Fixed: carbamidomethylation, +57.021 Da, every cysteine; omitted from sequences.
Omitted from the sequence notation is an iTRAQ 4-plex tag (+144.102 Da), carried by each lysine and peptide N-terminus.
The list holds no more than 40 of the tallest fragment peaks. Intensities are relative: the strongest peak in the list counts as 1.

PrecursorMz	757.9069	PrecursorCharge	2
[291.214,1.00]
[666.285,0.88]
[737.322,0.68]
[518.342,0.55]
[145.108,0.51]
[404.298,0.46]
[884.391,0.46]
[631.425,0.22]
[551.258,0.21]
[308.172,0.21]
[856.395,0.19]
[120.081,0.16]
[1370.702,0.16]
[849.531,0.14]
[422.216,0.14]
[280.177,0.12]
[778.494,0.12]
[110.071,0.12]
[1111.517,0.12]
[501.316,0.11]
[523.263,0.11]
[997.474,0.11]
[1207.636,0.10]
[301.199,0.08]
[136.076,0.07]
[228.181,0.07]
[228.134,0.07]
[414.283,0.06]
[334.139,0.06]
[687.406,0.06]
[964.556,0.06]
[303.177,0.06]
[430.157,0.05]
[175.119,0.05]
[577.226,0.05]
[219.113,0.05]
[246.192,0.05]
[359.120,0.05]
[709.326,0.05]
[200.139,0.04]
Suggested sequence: YGGEDAFINIK - 0.99
Molecular formula: C64[13C]6H107N15[15N]2O20 | Monoisotopic mass: 1513.8020 Da | Precursor mass error: -1.8 ppm | Share of listed intensity explained: 90% | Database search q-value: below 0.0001 | From protein: Parkin coregulated gene protein homolog (Pacrg, Q9DAK2) | Protein's organism: Mus musculus | Observed mass: 1513.799 Da | Stretches of unproven order: none
Fragment matches:
291.21,y1
404.30,y2
518.34,y3
631.43,y4
778.49,y5
849.53,y6
964.56,y7
1207.64,y10
308.17,b1
422.22,b3
551.26,b4
666.29,b5
737.32,b6
884.39,b7
997.47,b8
1111.52,b9
501.32,y3-NH3
280.18,a1
523.26,a4
709.33,a6
856.40,a7
200.14,internal-IN-CO
219.11,internal-AF
228.13,internal-IN
334.14,internal-DAF
359.12,internal-GGED
120.08,immonium F
136.08,immonium Y
145.11,intact tag

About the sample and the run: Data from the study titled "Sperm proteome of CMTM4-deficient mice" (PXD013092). Species of origin: Mus musculus. Sample conditions: material: sperm; itraq mix: Cmtm4 knockout and wild type. Proteolytic enzyme: trypsin. Run on Q Exactive.